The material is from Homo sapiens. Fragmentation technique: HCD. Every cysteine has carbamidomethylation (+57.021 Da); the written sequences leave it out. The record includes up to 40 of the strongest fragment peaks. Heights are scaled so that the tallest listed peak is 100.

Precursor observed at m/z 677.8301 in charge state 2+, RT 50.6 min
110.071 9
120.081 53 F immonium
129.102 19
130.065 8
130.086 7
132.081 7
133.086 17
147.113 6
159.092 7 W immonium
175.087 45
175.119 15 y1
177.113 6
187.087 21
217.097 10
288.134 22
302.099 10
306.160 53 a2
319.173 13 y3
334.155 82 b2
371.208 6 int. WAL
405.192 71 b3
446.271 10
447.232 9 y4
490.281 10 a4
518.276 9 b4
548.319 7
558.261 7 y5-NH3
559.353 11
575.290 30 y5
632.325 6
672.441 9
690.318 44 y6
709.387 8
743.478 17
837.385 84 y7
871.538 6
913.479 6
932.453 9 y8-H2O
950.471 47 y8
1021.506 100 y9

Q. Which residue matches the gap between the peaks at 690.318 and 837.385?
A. Delta = 147.067; match: phenylalanine (F) (residue mass 147.068).

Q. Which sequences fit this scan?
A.
* FWALFDQQGSR (confidence 0.99)